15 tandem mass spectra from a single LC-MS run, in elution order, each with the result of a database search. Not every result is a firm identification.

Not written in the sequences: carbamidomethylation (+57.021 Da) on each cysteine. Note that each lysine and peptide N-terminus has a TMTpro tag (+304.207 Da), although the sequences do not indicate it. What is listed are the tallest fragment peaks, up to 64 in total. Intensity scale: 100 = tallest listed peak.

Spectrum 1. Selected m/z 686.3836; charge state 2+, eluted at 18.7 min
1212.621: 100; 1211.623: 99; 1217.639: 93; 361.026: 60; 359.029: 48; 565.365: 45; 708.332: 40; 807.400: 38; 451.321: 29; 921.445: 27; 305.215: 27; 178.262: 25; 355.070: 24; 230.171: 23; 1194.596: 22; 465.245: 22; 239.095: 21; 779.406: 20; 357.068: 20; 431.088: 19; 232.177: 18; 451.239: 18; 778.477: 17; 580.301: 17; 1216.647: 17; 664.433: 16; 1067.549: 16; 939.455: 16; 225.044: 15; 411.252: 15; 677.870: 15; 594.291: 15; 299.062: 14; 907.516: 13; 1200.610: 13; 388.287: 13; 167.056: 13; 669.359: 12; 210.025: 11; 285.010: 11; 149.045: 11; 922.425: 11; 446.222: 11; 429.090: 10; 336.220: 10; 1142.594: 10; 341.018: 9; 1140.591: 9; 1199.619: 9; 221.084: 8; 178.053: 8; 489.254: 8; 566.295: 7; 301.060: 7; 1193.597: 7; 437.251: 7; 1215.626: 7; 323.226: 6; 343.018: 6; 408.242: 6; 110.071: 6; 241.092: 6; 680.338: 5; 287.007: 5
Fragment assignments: none
Call: unknown

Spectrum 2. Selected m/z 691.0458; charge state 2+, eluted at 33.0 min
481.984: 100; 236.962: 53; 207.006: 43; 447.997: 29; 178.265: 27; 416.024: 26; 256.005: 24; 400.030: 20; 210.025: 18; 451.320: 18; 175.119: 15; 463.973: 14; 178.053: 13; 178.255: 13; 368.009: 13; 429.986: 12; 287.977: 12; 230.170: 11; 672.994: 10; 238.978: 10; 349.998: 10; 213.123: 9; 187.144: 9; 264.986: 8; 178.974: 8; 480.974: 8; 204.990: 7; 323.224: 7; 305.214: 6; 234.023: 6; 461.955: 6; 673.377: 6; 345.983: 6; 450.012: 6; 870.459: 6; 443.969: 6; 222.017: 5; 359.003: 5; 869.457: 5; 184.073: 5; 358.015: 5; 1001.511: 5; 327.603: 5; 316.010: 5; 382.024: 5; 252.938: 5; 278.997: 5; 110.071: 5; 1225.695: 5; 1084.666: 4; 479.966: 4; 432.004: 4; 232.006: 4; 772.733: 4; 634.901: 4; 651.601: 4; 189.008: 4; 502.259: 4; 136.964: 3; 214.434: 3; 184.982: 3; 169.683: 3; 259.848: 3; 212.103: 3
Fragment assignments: none
Call: no peptide assigned

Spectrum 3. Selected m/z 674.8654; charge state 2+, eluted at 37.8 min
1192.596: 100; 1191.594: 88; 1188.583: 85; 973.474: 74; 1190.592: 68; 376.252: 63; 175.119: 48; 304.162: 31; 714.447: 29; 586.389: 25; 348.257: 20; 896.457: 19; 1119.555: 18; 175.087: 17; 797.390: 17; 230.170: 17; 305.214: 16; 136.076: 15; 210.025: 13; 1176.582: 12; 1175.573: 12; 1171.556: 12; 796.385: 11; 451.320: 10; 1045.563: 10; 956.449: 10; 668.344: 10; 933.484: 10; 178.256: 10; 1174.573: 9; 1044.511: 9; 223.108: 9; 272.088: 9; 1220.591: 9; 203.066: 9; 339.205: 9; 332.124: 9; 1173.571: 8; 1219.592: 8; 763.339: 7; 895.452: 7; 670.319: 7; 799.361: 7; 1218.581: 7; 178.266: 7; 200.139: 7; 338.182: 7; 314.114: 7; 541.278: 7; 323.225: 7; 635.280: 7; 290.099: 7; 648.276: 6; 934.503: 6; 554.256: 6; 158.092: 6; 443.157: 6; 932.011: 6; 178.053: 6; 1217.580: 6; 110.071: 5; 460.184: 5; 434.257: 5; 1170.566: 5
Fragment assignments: none
Call: not identified

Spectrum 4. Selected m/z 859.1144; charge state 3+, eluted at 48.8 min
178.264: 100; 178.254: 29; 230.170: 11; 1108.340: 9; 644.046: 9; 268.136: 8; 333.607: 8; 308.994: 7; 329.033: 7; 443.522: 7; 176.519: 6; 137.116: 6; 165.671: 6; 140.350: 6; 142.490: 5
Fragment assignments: none
Call: no reliable match

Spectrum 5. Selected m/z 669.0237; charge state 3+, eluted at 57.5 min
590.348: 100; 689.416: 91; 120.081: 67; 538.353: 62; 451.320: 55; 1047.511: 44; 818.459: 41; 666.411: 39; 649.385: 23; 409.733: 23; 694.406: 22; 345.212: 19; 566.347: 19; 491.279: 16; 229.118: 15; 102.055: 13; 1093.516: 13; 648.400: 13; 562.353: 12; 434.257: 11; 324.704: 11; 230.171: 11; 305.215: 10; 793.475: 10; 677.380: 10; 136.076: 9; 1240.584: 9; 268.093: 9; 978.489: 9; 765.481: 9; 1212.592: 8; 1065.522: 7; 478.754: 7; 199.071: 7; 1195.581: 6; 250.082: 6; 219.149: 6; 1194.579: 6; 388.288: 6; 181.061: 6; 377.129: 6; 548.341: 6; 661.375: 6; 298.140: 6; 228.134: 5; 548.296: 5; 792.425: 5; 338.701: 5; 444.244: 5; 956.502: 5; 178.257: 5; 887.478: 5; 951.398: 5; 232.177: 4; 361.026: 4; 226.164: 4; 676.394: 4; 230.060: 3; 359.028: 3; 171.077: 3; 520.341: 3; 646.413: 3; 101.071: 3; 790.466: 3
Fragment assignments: none
Call: no confident match

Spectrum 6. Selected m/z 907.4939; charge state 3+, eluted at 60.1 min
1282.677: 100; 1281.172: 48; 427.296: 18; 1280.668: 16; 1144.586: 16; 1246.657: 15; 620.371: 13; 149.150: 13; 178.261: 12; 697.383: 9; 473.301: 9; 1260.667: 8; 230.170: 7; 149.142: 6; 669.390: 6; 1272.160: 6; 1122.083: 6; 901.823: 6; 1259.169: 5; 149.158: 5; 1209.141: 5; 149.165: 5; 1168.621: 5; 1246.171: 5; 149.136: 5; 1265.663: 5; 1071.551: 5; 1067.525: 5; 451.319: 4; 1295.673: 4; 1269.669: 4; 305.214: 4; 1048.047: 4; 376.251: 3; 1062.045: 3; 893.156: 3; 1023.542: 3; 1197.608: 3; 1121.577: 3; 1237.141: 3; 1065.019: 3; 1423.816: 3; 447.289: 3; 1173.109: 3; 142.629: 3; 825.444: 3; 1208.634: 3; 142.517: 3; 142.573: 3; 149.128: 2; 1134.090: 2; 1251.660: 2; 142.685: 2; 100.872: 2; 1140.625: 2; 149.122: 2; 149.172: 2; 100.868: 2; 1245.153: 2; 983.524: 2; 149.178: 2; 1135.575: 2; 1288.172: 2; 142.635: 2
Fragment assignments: none
Call: unknown

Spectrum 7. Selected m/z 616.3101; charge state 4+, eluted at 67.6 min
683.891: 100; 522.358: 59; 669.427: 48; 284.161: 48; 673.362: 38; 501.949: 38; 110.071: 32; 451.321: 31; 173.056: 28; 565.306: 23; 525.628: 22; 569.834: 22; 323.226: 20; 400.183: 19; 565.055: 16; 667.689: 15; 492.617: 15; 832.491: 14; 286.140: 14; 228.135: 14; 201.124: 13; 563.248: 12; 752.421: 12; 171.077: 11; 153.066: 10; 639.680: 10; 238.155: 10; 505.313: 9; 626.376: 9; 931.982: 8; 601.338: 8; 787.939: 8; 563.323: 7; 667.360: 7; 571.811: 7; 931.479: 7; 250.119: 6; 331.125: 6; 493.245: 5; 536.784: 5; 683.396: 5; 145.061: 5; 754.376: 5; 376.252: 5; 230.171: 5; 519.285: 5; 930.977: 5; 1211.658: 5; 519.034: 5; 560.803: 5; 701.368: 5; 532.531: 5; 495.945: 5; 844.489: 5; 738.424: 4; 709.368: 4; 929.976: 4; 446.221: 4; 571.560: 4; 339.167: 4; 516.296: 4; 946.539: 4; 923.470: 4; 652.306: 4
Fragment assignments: none
Call: no reliable match

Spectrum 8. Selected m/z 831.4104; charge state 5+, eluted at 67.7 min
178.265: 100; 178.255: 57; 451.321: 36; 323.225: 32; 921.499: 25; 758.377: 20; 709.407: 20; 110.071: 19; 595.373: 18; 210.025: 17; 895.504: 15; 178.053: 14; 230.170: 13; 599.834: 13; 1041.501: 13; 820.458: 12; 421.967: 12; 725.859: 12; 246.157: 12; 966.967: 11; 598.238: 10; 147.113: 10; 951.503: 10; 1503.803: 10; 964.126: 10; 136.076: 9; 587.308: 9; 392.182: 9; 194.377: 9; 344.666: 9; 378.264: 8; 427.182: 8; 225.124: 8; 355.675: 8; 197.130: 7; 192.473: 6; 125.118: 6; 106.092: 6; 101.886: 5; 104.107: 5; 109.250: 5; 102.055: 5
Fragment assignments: none
Call: none found

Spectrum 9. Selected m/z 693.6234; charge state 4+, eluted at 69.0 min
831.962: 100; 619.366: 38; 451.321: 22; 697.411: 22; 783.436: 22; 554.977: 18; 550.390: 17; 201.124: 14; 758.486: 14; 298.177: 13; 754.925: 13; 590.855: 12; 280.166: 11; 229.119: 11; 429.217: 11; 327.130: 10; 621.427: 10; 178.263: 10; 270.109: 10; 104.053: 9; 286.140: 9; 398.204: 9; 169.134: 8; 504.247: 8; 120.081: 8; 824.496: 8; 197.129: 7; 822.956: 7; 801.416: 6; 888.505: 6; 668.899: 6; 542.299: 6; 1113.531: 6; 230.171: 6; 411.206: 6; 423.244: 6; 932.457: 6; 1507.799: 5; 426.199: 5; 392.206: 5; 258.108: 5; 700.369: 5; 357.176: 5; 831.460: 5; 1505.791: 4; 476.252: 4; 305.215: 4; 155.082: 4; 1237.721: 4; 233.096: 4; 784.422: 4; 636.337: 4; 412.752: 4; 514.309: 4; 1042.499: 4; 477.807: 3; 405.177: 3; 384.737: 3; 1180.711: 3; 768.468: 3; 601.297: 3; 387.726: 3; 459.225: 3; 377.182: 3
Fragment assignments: none
Call: none found

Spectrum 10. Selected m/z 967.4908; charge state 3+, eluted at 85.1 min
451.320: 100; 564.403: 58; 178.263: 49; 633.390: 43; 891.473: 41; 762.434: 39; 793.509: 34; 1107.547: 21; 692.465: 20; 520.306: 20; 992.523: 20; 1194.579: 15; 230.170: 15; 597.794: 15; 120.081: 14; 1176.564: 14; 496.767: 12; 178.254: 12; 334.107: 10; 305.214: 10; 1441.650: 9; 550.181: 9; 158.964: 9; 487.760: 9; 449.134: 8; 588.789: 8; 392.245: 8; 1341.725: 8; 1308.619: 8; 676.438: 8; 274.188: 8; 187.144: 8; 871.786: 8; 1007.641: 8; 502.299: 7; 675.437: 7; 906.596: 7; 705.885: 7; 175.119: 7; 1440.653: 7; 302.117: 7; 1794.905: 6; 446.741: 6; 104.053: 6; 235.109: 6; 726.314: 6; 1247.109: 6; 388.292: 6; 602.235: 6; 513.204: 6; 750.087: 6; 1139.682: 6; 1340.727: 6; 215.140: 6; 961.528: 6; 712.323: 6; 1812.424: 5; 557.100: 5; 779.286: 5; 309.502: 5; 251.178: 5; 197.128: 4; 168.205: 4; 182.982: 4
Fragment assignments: none
Call: no peptide assigned
A peptide near this m/z would explain some peaks: SQIEETDSMDFSSMTLTQIK (3+, m/z 967.16): 451.320 = y1, 520.306 = b2, 564.403 = y2, 633.390 = b3, 692.465 = y3, 762.434 = b4, 793.509 = y4, 891.473 = b5, 906.596 = y5, 992.523 = b6, 1007.641 = y6, 1107.547 = b7, 1194.579 = b8, 1440.653 = b10

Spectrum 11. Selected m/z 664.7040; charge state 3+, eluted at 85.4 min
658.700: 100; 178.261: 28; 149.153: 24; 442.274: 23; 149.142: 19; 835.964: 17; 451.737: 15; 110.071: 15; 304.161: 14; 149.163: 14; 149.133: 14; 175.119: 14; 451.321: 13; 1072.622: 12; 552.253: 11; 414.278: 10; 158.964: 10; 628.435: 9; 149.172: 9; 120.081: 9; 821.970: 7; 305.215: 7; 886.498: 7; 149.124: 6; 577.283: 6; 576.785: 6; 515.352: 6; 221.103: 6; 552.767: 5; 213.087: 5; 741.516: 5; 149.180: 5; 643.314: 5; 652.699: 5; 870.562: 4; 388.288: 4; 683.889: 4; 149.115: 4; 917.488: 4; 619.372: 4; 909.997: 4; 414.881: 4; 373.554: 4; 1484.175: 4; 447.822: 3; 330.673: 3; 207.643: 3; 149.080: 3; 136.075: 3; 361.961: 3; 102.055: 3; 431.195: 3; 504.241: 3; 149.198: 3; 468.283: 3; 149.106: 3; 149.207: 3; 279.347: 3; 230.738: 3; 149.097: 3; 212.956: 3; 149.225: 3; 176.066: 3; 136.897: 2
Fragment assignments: none
Call: unassigned

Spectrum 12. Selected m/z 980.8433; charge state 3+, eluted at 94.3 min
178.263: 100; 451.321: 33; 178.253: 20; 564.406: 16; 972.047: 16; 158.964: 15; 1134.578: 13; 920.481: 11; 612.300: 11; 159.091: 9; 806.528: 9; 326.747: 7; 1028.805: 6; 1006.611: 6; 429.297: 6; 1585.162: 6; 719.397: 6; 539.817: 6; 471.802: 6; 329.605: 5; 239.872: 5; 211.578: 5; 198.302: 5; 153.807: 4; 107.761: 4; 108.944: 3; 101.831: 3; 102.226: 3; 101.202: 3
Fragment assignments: 451.321 = y1 +K, 564.406 = y2 +L, 806.528 = y4 +EI, 1006.611 = y6 +EA, 920.481 = b6, 1134.578 = b8 +VD, 159.091 = imm W
Call: GVEGSWVDICNNPAMEAEILK, highly likely
Mods: only the fixed ones
Mass error: +2.1 ppm
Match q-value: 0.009
Protein's organism: Mus musculus
Order taken from the database: G1-W6, V7-D8, I9-M15, E16-A17, E18-I19

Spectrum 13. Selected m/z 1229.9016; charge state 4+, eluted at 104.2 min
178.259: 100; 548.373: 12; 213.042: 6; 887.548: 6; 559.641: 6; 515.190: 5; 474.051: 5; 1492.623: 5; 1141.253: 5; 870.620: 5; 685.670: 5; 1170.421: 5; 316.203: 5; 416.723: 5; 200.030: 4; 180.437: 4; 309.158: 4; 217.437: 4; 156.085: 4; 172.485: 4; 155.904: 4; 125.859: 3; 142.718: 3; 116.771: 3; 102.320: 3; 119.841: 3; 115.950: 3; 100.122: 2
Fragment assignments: none
Call: unassigned

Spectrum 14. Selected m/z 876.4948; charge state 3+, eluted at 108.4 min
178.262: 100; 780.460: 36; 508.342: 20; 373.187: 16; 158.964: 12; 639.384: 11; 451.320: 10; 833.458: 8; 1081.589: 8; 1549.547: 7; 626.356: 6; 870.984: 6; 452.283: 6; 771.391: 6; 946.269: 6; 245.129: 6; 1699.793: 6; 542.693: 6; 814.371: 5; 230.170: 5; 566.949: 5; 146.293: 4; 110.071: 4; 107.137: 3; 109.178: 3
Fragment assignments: none
Call: not identified

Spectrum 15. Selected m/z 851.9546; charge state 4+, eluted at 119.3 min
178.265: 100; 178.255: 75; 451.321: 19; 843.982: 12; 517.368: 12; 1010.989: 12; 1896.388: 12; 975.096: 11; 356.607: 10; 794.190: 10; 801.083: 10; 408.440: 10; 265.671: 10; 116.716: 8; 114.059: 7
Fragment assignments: none
Call: unknown

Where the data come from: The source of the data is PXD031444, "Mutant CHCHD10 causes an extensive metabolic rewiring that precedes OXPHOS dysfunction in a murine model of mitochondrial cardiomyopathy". The sample originates from Mus musculus. Recorded for this sample: material: heart. Peptides were produced with trypsin as the protease. Peptides were fragmented with HCD and the spectra were recorded on Orbitrap Fusion Lumos.